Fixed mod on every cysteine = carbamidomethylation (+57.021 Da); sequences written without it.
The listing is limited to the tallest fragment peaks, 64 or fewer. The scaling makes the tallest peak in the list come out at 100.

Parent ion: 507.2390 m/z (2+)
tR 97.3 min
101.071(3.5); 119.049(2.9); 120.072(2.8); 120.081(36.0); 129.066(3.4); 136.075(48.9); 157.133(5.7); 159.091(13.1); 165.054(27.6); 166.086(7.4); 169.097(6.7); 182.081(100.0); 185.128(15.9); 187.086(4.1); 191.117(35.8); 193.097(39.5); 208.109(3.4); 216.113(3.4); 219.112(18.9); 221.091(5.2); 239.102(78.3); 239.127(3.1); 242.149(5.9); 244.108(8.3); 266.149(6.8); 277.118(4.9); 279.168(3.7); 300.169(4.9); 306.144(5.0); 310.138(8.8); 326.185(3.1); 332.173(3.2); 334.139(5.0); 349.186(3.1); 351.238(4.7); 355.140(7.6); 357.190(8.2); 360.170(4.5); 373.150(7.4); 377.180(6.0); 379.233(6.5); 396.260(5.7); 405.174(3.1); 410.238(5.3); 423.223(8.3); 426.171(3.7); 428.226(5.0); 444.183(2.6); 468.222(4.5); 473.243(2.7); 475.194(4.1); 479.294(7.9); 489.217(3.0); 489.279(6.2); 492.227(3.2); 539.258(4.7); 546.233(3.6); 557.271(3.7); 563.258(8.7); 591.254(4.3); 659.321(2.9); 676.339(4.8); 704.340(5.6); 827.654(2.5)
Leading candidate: AFEGWLAGY (99%)
Modified residues: none; Elemental formula: C50H64N10O13; Calculated monoisotopic mass: 1012.4654 Da; Share of listed intensity explained: 70%; Bond coverage: 6 of 8; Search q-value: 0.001; Order not shown by the fragments: A1-F2, E3-G4
Peaks accounted for:
- AG-CO internal, 101.071
- F immonium, 120.081
- AG internal, 129.066
- Y immonium, 136.075
- LA-CO internal, 157.133
- W immonium, 159.091
- y1, 182.081
- LA internal, 185.128
- a2, 191.117
- GW-CO internal, 216.113
- b2, 219.112
- y2-H2O, 221.091
- y2, 239.102
- LAG internal, 242.149
- GW internal, 244.108
- FE internal, 277.118
- WL internal, 300.169
- y3, 310.138
- FEG internal, 334.139
- EGW-H2O internal, 355.140
- GWL internal, 357.190
- EGW internal, 373.150
- a4, 377.180
- b4, 405.174
- y4, 423.223
- GWLA internal, 428.226
- a5, 563.258
- b5, 591.254
- a6, 676.339
- b6, 704.340

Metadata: The biological material was derived from Homo sapiens. Experimental condition: material: prefrontal cortex, sarkosyl-insoluble filament extract; clinical group: FTLD-TDP type C; extract: sarkosyl-insoluble, chymotrypsin digest; fraction: 1. Protease used: chymotrypsin. The instrument in this experiment was Q Exactive Plus; ions were fragmented by HCD.